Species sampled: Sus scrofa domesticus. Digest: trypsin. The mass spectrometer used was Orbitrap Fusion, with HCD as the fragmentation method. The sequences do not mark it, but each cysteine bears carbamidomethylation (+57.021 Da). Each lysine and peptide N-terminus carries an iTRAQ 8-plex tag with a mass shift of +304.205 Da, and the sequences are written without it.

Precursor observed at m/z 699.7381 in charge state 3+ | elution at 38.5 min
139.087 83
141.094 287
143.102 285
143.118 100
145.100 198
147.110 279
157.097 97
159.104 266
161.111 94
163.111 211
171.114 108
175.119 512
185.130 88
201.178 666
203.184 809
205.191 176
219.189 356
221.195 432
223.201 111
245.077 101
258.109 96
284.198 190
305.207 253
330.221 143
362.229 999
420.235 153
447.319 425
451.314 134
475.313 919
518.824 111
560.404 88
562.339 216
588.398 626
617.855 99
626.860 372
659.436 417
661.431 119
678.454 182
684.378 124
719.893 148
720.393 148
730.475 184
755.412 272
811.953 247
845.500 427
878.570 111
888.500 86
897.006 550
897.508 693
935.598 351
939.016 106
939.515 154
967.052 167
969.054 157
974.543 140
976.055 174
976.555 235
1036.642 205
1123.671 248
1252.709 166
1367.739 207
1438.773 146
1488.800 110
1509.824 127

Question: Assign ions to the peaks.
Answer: {"175.119": "y1+", "185.130": "int. LA", "245.077": "int. DE", "258.109": "int. AAD", "362.229": "b1+", "447.319": "a2+", "475.313": "b2+", "518.824": "y7++", "560.404": "a3+", "562.339": "y8++", "588.398": "b3+", "617.855": "y9-H2O++", "626.860": "y9++", "659.436": "b4+", "661.431": "y3-NH3+", "678.454": "y3+", "684.378": "y10++", "719.893": "y11++", "720.393": "y11++ iso1", "730.475": "b5+", "755.412": "y12++", "811.953": "y13++", "845.500": "b6+", "878.570": "y5+", "935.598": "y6+", "974.543": "b7+", "1036.642": "y7+", "1123.671": "y8+", "1252.709": "y9+", "1367.739": "y10+", "1438.773": "y11+", "1509.824": "y12+"}

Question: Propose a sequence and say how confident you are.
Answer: GILAADESTGSIAKR (0.99)